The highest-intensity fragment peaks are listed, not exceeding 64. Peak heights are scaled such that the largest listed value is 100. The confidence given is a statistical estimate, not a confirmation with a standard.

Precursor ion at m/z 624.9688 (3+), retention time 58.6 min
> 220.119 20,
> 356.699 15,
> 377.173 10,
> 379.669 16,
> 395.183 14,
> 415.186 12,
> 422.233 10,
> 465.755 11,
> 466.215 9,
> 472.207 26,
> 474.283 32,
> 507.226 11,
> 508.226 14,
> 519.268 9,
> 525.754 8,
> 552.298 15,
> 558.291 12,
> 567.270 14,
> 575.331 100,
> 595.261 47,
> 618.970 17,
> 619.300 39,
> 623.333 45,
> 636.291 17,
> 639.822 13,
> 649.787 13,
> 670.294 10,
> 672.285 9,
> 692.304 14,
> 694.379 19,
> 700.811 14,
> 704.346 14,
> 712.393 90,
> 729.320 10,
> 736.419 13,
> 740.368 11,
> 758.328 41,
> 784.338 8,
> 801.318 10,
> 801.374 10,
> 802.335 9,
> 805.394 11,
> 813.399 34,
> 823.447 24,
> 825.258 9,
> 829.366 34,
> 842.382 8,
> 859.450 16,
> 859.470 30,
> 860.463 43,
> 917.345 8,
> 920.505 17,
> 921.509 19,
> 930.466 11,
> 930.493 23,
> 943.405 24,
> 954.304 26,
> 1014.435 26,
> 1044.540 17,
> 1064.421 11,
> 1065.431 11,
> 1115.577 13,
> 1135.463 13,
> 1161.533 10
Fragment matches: no ion series assigned
First choice: no peptide assigned
Neutral mass: 1871.885 Da

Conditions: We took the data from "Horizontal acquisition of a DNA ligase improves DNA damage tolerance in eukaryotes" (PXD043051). The sample was sourced from Adineta vaga. Experimental condition: material: whole animal soluble protein extract. The protease here was trypsin. The spectra were recorded on timsTOF Pro.